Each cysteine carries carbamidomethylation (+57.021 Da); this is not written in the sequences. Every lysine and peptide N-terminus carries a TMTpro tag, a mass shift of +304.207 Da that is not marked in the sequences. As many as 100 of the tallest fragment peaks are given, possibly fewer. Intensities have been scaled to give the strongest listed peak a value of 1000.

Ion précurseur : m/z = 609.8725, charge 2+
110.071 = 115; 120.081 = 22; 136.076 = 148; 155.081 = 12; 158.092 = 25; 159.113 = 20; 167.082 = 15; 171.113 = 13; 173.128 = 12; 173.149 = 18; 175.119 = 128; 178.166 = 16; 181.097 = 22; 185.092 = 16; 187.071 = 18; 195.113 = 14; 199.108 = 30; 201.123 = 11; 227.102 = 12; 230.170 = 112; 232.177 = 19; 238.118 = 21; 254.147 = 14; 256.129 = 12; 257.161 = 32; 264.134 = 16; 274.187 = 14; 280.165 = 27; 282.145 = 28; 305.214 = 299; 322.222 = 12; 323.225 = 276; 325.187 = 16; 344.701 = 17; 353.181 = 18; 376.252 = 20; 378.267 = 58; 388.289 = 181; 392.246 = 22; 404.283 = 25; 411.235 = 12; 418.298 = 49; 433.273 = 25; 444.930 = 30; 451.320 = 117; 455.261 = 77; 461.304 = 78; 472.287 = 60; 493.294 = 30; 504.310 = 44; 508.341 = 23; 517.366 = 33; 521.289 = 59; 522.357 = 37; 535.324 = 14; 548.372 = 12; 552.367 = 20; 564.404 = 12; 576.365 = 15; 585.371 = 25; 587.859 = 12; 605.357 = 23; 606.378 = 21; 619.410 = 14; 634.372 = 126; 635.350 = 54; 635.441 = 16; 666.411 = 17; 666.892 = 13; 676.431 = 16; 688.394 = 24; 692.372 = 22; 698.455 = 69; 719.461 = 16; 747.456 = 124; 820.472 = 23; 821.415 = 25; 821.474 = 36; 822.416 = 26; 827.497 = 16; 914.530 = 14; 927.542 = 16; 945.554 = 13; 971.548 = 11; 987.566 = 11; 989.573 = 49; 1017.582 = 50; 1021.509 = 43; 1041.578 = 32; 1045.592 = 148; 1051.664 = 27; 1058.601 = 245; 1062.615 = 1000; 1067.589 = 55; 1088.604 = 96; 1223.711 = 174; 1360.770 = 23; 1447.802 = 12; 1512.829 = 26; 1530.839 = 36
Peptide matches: {"SELLPTVR": "99%"}
Elemental formula: C48[13C]7H96N12[15N]2O16 | Error: +0.0 ppm | Bonds covered: 6 of 7 | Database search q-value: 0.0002 | Protein: Multifunctional protein CAD (Cad, B2RQC6) | Residues: 1326-1333 | Measured neutral mass: 1217.730 Da | Order taken from the database: P5-T6
What each peak is:
ion	m/z
y1	175.12
y2	274.19
y4	472.29
y5	585.37
y6	698.46
y7	827.50
b1	392.25
b2	521.29
b3	634.37
b4	747.46
b6	945.55
y1-NH3	158.09
y2-NH3	257.16
y4-NH3	455.26
b6-H2O	927.54
a2	493.29
a3	606.38
a4	719.46
tag ion	305.21
Further peaks fit a co-eluting peptide: QAMGEQAVALAK (3+), giving y1 451.32, b2 504.31, y2 522.36, b3 635.35, y3 635.44, b4 692.37, b5 821.42

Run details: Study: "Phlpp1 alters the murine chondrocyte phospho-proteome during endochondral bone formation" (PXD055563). Material from Mus musculus was analysed. Sample details: material: chondrocytes; extract: total protein (unenriched); fraction: 06. Digestion protease: trypsin. Acquisition instrument: Orbitrap Fusion Lumos.